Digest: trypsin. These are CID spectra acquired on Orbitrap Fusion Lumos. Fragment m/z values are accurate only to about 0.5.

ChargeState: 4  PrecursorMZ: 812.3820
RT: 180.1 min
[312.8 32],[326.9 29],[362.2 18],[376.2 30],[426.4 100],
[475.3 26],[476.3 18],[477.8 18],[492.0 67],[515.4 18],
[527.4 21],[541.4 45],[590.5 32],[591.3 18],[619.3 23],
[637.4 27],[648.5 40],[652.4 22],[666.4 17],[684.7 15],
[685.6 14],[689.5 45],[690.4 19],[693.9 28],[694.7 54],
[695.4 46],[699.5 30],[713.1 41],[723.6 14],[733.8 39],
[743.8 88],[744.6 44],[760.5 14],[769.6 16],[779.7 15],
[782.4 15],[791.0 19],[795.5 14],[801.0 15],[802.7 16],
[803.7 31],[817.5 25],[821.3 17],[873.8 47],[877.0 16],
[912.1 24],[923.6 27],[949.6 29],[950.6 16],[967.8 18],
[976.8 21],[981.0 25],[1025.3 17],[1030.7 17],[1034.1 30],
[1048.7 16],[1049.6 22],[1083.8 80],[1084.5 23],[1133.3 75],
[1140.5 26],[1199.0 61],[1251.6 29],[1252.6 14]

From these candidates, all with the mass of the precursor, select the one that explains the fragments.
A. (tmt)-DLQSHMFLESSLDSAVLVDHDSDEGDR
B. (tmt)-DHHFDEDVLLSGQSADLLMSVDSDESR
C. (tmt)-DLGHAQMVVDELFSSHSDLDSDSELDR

C, which is (tmt)-DLGHAQMVVDELFSSHSDLDSDSELDR. b and y ions matched: 4 for A, 7 for B and 28 for C.

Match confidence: very strong, 99%
Peak identities:
b4^2+	326.9
b5^2+	362.2
b6^2+	426.4
b7^2+	492.0
b3	515.4
b8^2+	541.4
y5	619.3
b10^2+	648.5
b4	652.4
b11^2+	713.1
b5	723.6
b18^3+	733.8
b12^2+	769.6
y7	821.3
b22^3+	877.0
y16^2+	912.1
y17^2+	976.8
y18^2+	1034.1
y9	1049.6
y19^2+	1083.8
y20^2+	1133.3
y21^2+	1199.0
y11	1251.6
y11 iso1	1252.6